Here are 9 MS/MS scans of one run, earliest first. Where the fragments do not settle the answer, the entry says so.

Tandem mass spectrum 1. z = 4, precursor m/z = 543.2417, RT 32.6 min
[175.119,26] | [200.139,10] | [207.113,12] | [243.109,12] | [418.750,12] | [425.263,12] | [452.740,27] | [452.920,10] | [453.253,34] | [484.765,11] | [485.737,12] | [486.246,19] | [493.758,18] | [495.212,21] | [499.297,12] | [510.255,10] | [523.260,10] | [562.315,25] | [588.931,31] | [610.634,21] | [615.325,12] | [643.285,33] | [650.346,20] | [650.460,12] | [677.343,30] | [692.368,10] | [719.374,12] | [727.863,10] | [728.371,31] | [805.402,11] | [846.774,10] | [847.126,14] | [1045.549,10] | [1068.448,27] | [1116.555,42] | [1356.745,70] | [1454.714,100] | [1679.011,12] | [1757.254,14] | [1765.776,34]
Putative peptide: NQYGS[+79.9663]SHSLPDVQDHHIR (very low); or NQYGSS[+79.9663]HSLPDVQDHHIR (very low); or NQYGSSHS[+79.9663]LPDVQDHHIR (very low); or NQY[+79.9663]GSSHSLPDVQDHHIR (very low)
The fragments leave the site open.
Marked peaks (top candidate): 175.119 (y1), 243.109 (b2), 425.263 (y3), 452.740 (y7²⁺), 510.255 (y8²⁺), 562.315 (y4), 588.931 (y15³⁺), 615.325 (y10²⁺), 643.285 (y16³⁺), 677.343 (y5), 805.402 (y6), 1116.555 (y9)

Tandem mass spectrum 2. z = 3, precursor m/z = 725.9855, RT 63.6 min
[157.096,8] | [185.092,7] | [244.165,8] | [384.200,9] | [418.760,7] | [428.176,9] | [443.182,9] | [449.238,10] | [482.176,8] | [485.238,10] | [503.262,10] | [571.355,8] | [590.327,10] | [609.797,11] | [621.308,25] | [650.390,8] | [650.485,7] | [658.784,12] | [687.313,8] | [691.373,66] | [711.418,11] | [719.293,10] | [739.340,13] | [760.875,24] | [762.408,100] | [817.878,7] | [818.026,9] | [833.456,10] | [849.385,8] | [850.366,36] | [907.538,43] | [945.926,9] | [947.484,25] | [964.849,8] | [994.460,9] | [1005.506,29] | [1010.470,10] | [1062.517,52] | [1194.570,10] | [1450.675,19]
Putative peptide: T[+79.9663]GSRPGT[+79.9663]PSIDNAATSNTLR (low); or TGS[+79.9663]RPGT[+79.9663]PSIDNAATSNTLR (low)
The fragments leave the site open.
Marked peaks (top candidate): 157.096 (int PS-CO), 185.092 (int PS), 384.200 (b4-H3PO4), 482.176 (b4), 590.327 (y5), 658.784 (b13-H3PO4²⁺), 691.373 (y6), 719.293 (b7-H3PO4), 762.408 (y7), 833.456 (y8), 947.484 (y9), 1062.517 (y10)

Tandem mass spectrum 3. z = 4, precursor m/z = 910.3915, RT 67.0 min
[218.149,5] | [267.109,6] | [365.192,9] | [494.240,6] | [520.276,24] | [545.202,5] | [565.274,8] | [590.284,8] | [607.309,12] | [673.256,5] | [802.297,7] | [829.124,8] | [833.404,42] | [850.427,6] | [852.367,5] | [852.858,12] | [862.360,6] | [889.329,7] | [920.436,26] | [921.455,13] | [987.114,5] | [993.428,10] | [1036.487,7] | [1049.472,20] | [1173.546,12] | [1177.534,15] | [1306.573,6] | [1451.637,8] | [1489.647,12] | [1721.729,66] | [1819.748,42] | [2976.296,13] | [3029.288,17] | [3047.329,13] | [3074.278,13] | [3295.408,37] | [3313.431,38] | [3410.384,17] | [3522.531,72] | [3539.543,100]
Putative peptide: VQHEAPLS[+79.9663]SKEHDDGTNFDYDHDAFLGEGEAK (low); or VQHEAPLSS[+79.9663]KEHDDGTNFDYDHDAFLGEGEAK (low)
The fragments leave the site open.
Marked peaks (top candidate): 218.149 (y2), 365.192 (b3), 494.240 (b4), 565.274 (b5), 590.284 (y6), 833.404 (y8-NH3), 850.427 (y8), 921.455 (y9), 993.428 (y18²⁺), 1036.487 (y10), 1173.546 (y11), 1451.637 (y13), 2976.296 (y27-H3PO4), 3047.329 (y28-H3PO4), 3074.278 (y27), 3313.431 (y30-H3PO4)

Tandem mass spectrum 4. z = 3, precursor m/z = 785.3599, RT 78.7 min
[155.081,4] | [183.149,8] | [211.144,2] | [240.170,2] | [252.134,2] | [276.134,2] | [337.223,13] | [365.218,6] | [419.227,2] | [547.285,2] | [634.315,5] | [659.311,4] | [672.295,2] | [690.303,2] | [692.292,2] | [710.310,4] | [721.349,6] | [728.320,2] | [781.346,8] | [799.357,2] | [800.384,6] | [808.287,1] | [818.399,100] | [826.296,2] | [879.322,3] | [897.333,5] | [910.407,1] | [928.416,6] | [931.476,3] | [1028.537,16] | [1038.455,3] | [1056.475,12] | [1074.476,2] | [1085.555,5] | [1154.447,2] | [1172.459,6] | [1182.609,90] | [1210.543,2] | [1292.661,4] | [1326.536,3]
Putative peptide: SASTS[+79.9663]PSQAFQPGPIPSSGAGSQK (low); or SAS[+79.9663]TSPSQAFQPGPIPSSGAGSQK (very low); or SAST[+79.9663]SPSQAFQPGPIPSSGAGSQK (very low); or S[+79.9663]ASTSPSQAFQPGPIPSSGAGSQK (very low)
The fragments leave the site open.
Marked peaks (top candidate): 155.081 (int PG), 183.149 (int PI-CO), 211.144 (int PI), 252.134 (int PGP), 276.134 (int FQ), 365.218 (int PGPI), 419.227 (y4), 547.285 (y6), 634.315 (y7), 659.311 (int PSQAFQ), 721.349 (y8), 728.320 (b8-H3PO4), 799.357 (b9-H3PO4), 800.384 (y9-H2O), 808.287 (b8-H2O), 818.399 (y9), 826.296 (b8), 879.322 (b9-H2O), 897.333 (b9), 931.476 (y10), 1028.537 (y11), 1074.476 (b11-H3PO4), 1085.555 (y12), 1154.447 (b11-H2O), 1172.459 (b11), 1182.609 (y13), 1292.661 (y14-H2O), 1326.536 (b13)

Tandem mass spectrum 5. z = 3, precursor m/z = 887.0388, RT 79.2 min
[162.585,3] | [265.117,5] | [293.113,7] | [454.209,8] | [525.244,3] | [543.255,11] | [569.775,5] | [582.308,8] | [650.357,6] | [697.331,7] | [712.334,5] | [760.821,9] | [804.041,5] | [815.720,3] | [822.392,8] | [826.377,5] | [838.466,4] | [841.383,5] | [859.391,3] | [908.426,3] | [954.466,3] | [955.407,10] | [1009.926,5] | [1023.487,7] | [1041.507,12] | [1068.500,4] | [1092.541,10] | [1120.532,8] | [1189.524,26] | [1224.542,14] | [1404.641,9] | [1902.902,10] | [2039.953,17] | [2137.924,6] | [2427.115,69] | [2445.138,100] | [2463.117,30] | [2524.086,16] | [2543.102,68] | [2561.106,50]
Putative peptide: EYLHSAGTIS[+79.9663]PTSS[+79.9663]LEEDKC[+57.0215]FK (low); or EYLHSAGTIS[+79.9663]PTS[+79.9663]SLEEDKC[+57.0215]FK (very low); or EYLHSAGTIS[+79.9663]PT[+79.9663]SSLEEDKC[+57.0215]FK (very low)
The fragments leave the site open.
Marked peaks (top candidate): 265.117 (a2), 293.113 (b2), 454.209 (y3), 525.244 (b4-H2O), 543.255 (b4), 569.775 (b11-H3PO4²⁺), 582.308 (y4), 697.331 (y5), 760.821 (y12²⁺), 826.377 (y6), 841.383 (b8-H2O), 859.391 (b8), 954.466 (b9-H2O), 955.407 (y7), 1009.926 (y18-H3PO4²⁺), 1041.507 (b10-H3PO4), 1068.500 (y8), 1224.542 (y10-H3PO4)

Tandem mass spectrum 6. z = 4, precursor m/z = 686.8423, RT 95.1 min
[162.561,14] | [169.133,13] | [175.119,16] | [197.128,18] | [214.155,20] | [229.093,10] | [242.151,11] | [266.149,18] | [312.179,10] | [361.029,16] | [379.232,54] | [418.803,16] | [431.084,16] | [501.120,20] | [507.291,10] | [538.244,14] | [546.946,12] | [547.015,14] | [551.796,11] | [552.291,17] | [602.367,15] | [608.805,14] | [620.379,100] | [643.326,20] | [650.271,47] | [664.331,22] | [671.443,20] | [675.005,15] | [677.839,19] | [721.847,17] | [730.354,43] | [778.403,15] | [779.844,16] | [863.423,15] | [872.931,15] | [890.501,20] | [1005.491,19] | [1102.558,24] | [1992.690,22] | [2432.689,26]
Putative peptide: QIPPALPVSGNLSSS[+79.9663]NPDLLQSHHR (medium); or QIPPALPVSGNLS[+79.9663]SSNPDLLQSHHR (very low); or QIPPALPVSGNLSS[+79.9663]SNPDLLQSHHR (very low)
The fragments leave the site open.
Marked peaks (top candidate): 169.133 (int PV-CO), 175.119 (y1), 197.128 (int PV), 214.155 (a2), 242.151 (b2), 266.149 (int PPA), 312.179 (y2), 379.232 (int IPPA), 507.291 (b5), 551.796 (y9²⁺), 602.367 (b6-H2O), 608.805 (y10²⁺), 620.379 (b6), 643.326 (y11-H3PO4²⁺), 664.331 (y5), 730.354 (y13-H3PO4²⁺), 890.501 (y7)

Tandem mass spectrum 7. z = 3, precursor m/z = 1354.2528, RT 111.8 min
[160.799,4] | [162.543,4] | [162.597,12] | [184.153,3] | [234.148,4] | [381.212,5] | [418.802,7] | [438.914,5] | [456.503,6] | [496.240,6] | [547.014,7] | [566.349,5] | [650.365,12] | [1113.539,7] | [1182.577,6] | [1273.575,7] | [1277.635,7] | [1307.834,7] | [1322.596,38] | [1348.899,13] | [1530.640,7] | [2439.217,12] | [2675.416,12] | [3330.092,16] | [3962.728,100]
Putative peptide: LRMPQQETEC[+57.0215]PEQSLSVEC[+57.0215]GQES[+79.9663]PEHSFALDFSK (low); or LRMPQQETEC[+57.0215]PEQSLS[+79.9663]VEC[+57.0215]GQESPEHSFALDFSK (very low); or LRMPQQETEC[+57.0215]PEQS[+79.9663]LSVEC[+57.0215]GQESPEHSFALDFSK (very low)
The fragments leave the site open.
Marked peaks (top candidate): 234.148 (y2), 381.212 (y3), 496.240 (y4), 1113.539 (b9), 1273.575 (b10), 1277.635 (y11), 1530.640 (y26-NH3²⁺)

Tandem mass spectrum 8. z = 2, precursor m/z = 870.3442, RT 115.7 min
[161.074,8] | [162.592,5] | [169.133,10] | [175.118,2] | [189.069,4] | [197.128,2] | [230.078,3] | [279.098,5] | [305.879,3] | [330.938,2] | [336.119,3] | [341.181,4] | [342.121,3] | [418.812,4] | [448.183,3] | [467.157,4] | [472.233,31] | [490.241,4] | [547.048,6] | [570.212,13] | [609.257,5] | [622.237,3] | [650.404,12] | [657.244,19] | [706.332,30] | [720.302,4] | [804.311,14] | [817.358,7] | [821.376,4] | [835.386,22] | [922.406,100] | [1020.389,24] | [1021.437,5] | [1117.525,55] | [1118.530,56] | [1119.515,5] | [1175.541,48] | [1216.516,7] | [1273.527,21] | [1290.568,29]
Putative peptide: GMYDGPVSEFSPMS[+79.9663]R (high)
PTMs: phosphorylation on S14 | Formula: C71H107N18O27PS2 | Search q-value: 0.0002
Marked peaks: 161.074 (a2), 169.133 (int PV-CO), 175.118 (y1), 189.069 (b2), 197.128 (int PV), 279.098 (int YD), 336.119 (int YDG), 341.181 (int GPVS), 342.121 (y2), 467.157 (b4), 472.233 (y4-H3PO4), 570.212 (y4), 657.244 (y5), 706.332 (y6-H3PO4), 720.302 (b7), 804.311 (y6), 922.406 (y8-H3PO4), 1020.389 (y8), 1118.530 (y10-H3PO4), 1175.541 (y11-H3PO4), 1216.516 (y10), 1273.527 (y11), 1290.568 (y12-H3PO4)

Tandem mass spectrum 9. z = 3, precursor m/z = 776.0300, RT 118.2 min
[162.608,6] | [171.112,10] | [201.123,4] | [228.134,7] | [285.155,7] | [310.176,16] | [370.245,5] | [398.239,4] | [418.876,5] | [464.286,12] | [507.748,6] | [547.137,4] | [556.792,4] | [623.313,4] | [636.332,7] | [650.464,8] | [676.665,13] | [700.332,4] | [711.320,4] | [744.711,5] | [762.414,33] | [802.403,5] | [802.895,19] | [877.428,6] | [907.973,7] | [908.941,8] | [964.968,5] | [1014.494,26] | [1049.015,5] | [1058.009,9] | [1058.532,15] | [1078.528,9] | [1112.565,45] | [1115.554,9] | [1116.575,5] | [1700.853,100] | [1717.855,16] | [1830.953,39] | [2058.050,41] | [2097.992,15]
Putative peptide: ISS[+79.9663]GSNPFLDITHDPNAAVYK (medium); or ISSGS[+79.9663]NPFLDITHDPNAAVYK (very low); or IS[+79.9663]SGSNPFLDITHDPNAAVYK (very low)
The fragments leave the site open.
Marked peaks (top candidate): 201.123 (b2), 310.176 (y2), 507.748 (y9²⁺), 762.414 (y7), 802.403 (y14²⁺), 877.428 (y8), 907.973 (y16²⁺), 1014.494 (y9), 1058.009 (y20-H3PO4²⁺), 1115.554 (y10), 1700.853 (y15)

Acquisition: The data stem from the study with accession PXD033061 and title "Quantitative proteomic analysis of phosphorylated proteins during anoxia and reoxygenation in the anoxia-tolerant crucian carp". Species: Carassius carassius. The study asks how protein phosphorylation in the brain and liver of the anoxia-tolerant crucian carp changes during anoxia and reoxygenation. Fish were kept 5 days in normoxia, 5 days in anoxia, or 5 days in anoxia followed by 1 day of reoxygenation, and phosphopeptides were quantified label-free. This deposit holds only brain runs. Protein cleavage by trypsin. Mass spectrometer used: Q Exactive.